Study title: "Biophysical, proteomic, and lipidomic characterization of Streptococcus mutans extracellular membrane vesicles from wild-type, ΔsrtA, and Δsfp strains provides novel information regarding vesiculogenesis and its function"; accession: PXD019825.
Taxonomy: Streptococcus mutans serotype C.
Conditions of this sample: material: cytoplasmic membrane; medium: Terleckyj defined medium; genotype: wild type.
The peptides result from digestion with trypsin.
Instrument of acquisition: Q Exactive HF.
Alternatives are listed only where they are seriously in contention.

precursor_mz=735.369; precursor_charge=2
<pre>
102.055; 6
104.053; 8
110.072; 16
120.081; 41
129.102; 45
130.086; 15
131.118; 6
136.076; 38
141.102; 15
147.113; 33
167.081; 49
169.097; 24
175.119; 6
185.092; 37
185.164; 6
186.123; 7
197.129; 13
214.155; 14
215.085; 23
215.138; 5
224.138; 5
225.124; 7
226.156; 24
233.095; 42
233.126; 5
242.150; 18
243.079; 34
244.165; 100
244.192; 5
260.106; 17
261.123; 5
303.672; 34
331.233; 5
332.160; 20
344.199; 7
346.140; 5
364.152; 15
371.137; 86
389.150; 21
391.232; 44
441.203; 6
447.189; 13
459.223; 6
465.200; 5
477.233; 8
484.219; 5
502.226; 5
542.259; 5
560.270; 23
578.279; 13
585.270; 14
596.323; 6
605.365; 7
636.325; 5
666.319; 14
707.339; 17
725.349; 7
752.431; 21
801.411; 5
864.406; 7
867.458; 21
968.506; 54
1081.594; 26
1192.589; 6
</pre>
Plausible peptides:
1. EMQLTDFTLFPK, probability 0.99
Modified residues: none
Share of listed intensity explained: 63%
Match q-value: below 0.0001
Source protein: Insulinase family protein (IGS65_007535, A0AAX1K1A2)
Species: Streptococcus mutans
Precursor neutral mass: 1468.723 Da
Order not fixed by the main ion series: E1-Q3, T8-L9
Matched peaks: 147.11 is y1; 244.17 is y2; 391.23 is y3; 605.37 is y5; 752.43 is y6; 867.46 is y7; 968.51 is y8; 1081.59 is y9; 389.15 is b3; 502.23 is b4; 129.10 is y1-H2O; 130.09 is y1-NH3; 226.16 is y2-H2O; 596.32 is y10-H2O 2+; 243.08 is b2-H2O; 371.14 is b3-H2O; 484.22 is b4-H2O; 585.27 is b5-H2O; 102.06 is a1; 233.10 is a2; 197.13 is internal LT-H2O; 214.16 is internal QL-CO; 215.14 is internal LT; 242.15 is internal QL; 260.11 is internal MQ; 346.14 is internal TDF-H2O; 364.15 is internal TDF; 465.20 is internal TDFT; 477.23 is internal LTDF; 104.05 is imm M; 120.08 is imm F